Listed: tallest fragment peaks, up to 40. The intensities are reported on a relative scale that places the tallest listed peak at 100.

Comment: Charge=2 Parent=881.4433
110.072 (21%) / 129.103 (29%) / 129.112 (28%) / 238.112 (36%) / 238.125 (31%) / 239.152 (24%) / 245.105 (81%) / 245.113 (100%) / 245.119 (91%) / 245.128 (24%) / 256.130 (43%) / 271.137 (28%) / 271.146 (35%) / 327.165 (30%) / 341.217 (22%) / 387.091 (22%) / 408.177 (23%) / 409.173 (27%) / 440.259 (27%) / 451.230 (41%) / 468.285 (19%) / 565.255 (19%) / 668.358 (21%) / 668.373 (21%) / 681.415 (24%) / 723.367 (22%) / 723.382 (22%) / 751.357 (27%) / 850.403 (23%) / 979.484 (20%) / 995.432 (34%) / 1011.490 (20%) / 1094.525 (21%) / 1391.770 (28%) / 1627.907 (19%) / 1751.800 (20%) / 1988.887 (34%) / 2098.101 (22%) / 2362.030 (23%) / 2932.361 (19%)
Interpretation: APGTIVEVWKDSAYPE
Confidence in the match: 90%
PTMs: none; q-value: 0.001; Precursor neutral mass: 1760.872 Da; Stretches of unproven order: A1-T4, V6-E7, W9-A13, P15-E16
Fragment matches:
  245.113 y2
  408.177 y3
  995.432 y8
  1094.525 y9
  327.165 b4
  440.259 b5
  668.358 b7
  256.130 internal PGT
  468.285 internal PGTIV

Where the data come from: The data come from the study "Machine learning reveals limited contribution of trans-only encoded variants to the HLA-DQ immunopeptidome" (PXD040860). Origin (species): Homo sapiens. Sample conditions: run type: fraction series; strain: IHW09004; material: HLA-homozygous B lymphoblastoid cells; medium: RPMI with 15% fetal bovine serum and sodium pyruvate; extract: HLA-DQ-bound peptides (SPVL3 antibody affinity eluate); fraction: RP-HPLC fraction 24. Peptides analyzed as is, no protease digest. Acquisition instrument: TripleTOF 5600.